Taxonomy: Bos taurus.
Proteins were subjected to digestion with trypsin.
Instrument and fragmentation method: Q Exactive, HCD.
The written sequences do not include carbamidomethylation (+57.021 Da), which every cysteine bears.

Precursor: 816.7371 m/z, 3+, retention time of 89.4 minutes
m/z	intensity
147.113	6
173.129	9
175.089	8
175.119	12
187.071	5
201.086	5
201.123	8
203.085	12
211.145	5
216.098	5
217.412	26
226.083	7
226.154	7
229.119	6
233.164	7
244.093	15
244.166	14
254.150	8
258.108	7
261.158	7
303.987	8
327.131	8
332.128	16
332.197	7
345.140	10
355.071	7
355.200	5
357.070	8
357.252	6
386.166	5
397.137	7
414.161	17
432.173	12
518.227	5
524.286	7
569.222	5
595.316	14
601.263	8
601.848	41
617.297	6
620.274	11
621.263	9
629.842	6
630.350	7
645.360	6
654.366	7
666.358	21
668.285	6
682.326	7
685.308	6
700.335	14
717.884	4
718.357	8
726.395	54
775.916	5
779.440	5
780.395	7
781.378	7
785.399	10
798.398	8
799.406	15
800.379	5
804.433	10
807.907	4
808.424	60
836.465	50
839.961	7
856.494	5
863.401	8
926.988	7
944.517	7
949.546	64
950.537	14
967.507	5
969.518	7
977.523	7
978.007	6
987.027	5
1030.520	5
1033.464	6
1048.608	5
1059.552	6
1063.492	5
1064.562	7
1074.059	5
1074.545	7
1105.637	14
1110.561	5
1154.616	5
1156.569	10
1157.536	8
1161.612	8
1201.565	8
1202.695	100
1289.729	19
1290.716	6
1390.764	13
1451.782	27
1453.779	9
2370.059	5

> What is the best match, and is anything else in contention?
#1 MAEYTSSAGVPSLNAALMHTLQR | 99%

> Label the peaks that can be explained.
{"726.395": "y13²⁺", "1451.782": "y13", "332.128": "b3", "175.119": "y1", "203.085": "b2", "804.433": "y15²⁺", "785.399": "y6", "175.089": "a2", "654.366": "y5", "977.523": "y19²⁺", "839.961": "y16²⁺", "926.988": "y18²⁺", "969.518": "y8", "1154.616": "y10", "775.916": "y14²⁺", "717.884": "y13-NH3²⁺"}
Likely co-fragmented peptide: QDTSPGVLGLAASYVR (2+, m/z 817.43): b2 244.093, b3 345.140, b4 432.173, y4 524.286, y5 595.316, y6 666.358, y7 779.440, b8 798.398, y8 836.465, y9 949.546, y10 1048.608, y11 1105.637, y12 1202.695, y13 1289.729, y14 1390.764